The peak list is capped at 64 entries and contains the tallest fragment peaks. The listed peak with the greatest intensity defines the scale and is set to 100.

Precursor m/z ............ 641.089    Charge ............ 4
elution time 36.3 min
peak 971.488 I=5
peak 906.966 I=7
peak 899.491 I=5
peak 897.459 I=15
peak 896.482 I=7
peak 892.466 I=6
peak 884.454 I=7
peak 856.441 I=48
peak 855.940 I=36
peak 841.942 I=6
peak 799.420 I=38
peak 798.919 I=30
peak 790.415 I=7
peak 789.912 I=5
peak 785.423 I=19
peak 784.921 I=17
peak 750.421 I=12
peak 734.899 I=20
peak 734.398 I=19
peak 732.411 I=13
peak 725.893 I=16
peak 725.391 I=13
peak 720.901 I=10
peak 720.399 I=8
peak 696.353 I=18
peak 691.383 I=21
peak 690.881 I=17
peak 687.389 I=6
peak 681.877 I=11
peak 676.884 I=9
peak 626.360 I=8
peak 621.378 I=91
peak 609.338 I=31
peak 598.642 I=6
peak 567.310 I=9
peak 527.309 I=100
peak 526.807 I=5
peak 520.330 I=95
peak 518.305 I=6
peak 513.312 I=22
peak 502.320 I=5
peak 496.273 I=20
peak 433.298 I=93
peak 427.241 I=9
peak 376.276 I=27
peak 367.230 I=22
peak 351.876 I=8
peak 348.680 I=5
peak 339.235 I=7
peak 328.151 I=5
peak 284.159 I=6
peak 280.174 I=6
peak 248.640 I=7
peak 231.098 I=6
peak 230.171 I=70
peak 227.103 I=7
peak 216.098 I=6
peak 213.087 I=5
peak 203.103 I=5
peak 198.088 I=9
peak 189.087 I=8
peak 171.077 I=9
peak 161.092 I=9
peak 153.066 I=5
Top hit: [TMT6plex]-HEAEK[TMT6plex]PETSENTETSGK[TMT6plex]
Match confidence: 99%
Modifications: a TMT 6/10/11-plex tag on the N-terminus, a TMT 6/10/11-plex tag on K5 and a TMT 6/10/11-plex tag on K17 | Bond coverage: 15 of 16 | Order taken from the database: P6-E7
Fragment matches:
peak 971.488 I=5 = unknown
peak 906.966 I=7 = unknown
peak 899.491 I=5 = unknown
peak 897.459 I=15 = b12-H2O++
peak 896.482 I=7 = unknown
peak 892.466 I=6 = unknown
peak 884.454 I=7 = unknown
peak 856.441 I=48 = b11++ M+1
peak 855.940 I=36 = b11++
peak 841.942 I=6 = unknown
peak 799.420 I=38 = b10++ M+1
peak 798.919 I=30 = b10++
peak 790.415 I=7 = b10-H2O++ M+1
peak 789.912 I=5 = b10-H2O++
peak 785.423 I=19 = unknown
peak 784.921 I=17 = unknown
peak 750.421 I=12 = y5
peak 734.899 I=20 = b9++ M+1
peak 734.398 I=19 = b9++
peak 732.411 I=13 = y5-H2O
peak 725.893 I=16 = b9-H2O++ M+1
peak 725.391 I=13 = b9-H2O++
peak 720.901 I=10 = unknown
peak 720.399 I=8 = unknown
peak 696.353 I=18 = b4
peak 691.383 I=21 = b8++ M+1
peak 690.881 I=17 = b8++
peak 687.389 I=6 = internal EAEK[TMT6plex]
peak 681.877 I=11 = b8-H2O++
peak 676.884 I=9 = unknown
peak 626.360 I=8 = unknown
peak 621.378 I=91 = y4
peak 609.338 I=31 = unknown
peak 598.642 I=6 = unknown
peak 567.310 I=9 = b3
peak 527.309 I=100 = b5++
peak 526.807 I=5 = unknown
peak 520.330 I=95 = y3
peak 518.305 I=6 = b5-H2O++
peak 513.312 I=22 = unknown
peak 502.320 I=5 = y3-H2O
peak 496.273 I=20 = b2
peak 433.298 I=93 = y2
peak 427.241 I=9 = b7+++
peak 376.276 I=27 = y1
peak 367.230 I=22 = b1
peak 351.876 I=8 = b5+++
peak 348.680 I=5 = b4++
peak 339.235 I=7 = a1
peak 328.151 I=5 = internal PET
peak 284.159 I=6 = b3++
peak 280.174 I=6 = unknown
peak 248.640 I=7 = b2++
peak 231.098 I=6 = internal ET
peak 230.171 I=70 = cleaved tag
peak 227.103 I=7 = internal PE
peak 216.098 I=6 = internal NT
peak 213.087 I=5 = internal ET-H2O
peak 203.103 I=5 = internal ET-CO
peak 198.088 I=9 = internal NT-H2O
peak 189.087 I=8 = internal TS
peak 171.077 I=9 = internal TS-H2O
peak 161.092 I=9 = internal TS-CO
peak 153.066 I=5 = unknown

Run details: Biological source: Mus musculus. Sample details: material: spinal cord, Triton X-100 insoluble fraction; extract: 0.5% Triton X-100 insoluble fraction. Cleaved with trypsin. Acquired on Orbitrap Fusion Lumos.